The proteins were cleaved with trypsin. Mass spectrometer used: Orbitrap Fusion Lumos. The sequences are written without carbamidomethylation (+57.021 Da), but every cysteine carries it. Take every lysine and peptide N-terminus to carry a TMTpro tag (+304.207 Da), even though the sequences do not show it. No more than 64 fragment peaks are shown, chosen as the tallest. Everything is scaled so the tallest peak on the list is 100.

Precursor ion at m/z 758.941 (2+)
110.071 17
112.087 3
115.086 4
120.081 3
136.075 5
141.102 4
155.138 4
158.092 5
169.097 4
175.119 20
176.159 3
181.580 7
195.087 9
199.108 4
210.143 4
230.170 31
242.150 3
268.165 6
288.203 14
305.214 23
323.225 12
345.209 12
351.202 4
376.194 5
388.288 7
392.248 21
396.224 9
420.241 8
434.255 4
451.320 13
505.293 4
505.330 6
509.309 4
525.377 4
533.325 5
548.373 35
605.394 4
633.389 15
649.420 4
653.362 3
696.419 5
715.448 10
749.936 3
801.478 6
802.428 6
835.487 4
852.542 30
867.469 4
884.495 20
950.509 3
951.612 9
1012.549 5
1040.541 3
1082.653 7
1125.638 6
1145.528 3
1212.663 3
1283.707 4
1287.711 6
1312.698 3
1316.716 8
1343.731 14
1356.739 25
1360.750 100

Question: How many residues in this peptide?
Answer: 12 residues long.

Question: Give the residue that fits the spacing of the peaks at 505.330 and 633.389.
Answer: The residue mass of glutamine (Q) is 128.059, which matches the gap of 128.059.

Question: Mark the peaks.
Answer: y1 +R at 175.119; y4 +GSG at 376.194; y9 at 884.495; y10 +Q at 1012.549; y11 +L at 1125.638; b1 +S at 392.248; b2 +L at 505.330; b3 +Q at 633.389; b5 +PA at 801.478; y1-17 at 158.092; y9-17 at 867.469; a3 at 605.394; parent-18^2+ at 749.936; Imm-R-17 at 112.087; intact tag at 305.214

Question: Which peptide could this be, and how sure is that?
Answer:
- SLQPAVQIGSGR [very strong]

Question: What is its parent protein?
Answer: Alpha-1,3-mannosyl-glycoprotein 4-beta-N-acetylglucosaminyltransferase A (Mgat4a, Q812G0), residues 121 to 132.

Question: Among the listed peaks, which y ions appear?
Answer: y1, y4, y9, y10 and y11.

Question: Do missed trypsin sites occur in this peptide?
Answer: The peptide contains none.